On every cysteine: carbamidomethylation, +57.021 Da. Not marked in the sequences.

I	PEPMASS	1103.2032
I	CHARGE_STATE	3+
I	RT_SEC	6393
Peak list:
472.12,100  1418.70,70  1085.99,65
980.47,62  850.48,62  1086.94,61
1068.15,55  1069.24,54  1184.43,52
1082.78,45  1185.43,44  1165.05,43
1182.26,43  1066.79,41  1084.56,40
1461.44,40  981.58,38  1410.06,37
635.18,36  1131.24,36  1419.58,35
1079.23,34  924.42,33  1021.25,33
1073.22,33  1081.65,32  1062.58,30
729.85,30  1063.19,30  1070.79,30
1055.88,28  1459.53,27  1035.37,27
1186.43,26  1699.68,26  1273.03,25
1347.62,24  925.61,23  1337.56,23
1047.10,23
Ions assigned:
m/z 472.12: y4
m/z 635.18: y5 +Y
m/z 980.47: y8 +N(+0.98)TE
m/z 1184.43: y10 +GF
m/z 1347.62: y11 +Y
m/z 1461.44: y13 +GG
m/z 1068.15: y19^2+
m/z 729.85: b15^2+
m/z 1699.68: b17 +QI
m/z 850.48: b17^2+
m/z 924.42: b18^2+ +F
m/z 1062.58: b21^2+ +GGY
m/z 1165.05: b23^2+ +GF
m/z 1273.03: b25^2+ +N(+0.98)T
m/z 1337.56: b26^2+ +E
m/z 1418.70: b27^2+ +Y
m/z 981.58: y8 13C
m/z 1185.43: y10 13C
Possible peptides: {"AFAGDIANQLATDAVQIFGGYGFN(+0.98)TEYPVEK": "85%", "anything else": "15%"}
Theoretical neutral mass: 3306.5721 Da
Precursor error: +4.7 ppm
Matched intensity: 50%
Backbone bonds with an ion: 10 of 30
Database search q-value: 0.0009
Order taken from the database: A1-T12, D13-V15, Q16-I17, G22-F23, N24-T25, P28-K31

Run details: The proteins had been digested by trypsin. MS/MS fragmentation: CID. MS2 resolution: low (0.5 m/z tolerance).